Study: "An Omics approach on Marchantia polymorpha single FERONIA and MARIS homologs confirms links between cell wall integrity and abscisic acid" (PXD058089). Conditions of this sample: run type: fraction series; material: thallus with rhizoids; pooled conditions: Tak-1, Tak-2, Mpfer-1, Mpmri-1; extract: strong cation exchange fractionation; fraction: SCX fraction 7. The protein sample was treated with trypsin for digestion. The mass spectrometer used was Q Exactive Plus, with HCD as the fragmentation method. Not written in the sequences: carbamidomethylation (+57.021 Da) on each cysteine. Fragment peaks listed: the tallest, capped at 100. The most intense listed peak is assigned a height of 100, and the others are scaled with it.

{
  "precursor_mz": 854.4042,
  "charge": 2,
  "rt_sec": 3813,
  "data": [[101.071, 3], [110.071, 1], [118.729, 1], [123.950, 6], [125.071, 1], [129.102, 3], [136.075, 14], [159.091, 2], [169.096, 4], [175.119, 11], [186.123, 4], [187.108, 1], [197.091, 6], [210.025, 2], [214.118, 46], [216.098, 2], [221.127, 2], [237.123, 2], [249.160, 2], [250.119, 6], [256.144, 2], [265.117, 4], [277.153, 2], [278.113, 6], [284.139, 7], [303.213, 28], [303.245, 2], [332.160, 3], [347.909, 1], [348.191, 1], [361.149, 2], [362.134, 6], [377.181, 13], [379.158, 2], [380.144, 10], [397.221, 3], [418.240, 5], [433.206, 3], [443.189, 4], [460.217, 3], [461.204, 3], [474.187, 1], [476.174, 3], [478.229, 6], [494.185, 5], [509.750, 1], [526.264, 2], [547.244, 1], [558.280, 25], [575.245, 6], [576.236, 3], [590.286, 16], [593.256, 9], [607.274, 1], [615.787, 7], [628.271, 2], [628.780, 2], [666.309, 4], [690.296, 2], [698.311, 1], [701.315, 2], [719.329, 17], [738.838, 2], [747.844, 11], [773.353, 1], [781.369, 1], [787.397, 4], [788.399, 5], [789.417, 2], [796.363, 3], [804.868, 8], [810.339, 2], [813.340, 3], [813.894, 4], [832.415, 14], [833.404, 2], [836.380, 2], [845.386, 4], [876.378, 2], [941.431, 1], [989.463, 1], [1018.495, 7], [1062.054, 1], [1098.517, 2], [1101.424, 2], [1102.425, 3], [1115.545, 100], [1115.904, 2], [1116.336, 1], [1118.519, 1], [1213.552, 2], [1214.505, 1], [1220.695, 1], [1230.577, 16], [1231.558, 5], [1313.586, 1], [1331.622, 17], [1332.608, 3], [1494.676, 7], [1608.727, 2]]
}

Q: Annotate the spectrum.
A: 136.075 -> immonium Y | 159.091 -> immonium W | 175.119 -> y1 | 186.123 -> a2 | 197.091 -> b2-17 | 214.118 -> b2 | 237.123 -> internal YT-28 | 250.119 -> internal NY-28 | 256.144 -> internal PW-28 | 265.117 -> internal YT | 278.113 -> internal NY | 284.139 -> internal PW | 303.213 -> y2 | 361.149 -> internal NYT-18 | 362.134 -> internal YTD-18 | 377.181 -> b3 | 379.158 -> internal NYT | 380.144 -> internal YTD | 397.221 -> internal PWI | 418.240 -> y3 | 460.217 -> b4-18 | 461.204 -> b4-17 | 478.229 -> b4 | 494.185 -> internal NYTD | 509.750 -> y8(2+) | 526.264 -> internal PWIE | 558.280 -> y9(2+) | 575.245 -> b5-18 | 576.236 -> b5-17 | 590.286 -> y5 | 593.256 -> b5 | 607.274 -> y10-17(2+) | 615.787 -> y10(2+) | 666.309 -> y11(2+) | 698.311 -> internal PWIEGD | 701.315 -> y6-18 | 719.329 -> y6 | 738.838 -> y12-18(2+) | 747.844 -> y12(2+) | 796.363 -> y13-17(2+) | 804.868 -> y13(2+) | 832.415 -> y7 | 845.386 -> p-18(2+) | 876.378 -> b7 | 989.463 -> b8 | 1018.495 -> y8 | 1098.517 -> y9-17 | 1115.545 -> y9 | 1118.519 -> b9 | 1213.552 -> y10-17 | 1230.577 -> y10 | 1331.622 -> y11 | 1494.676 -> y12 | 1608.727 -> y13

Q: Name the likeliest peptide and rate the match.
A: VNYTDPWIEGDDKR 99%

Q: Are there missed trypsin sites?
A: After K13; 1 in total.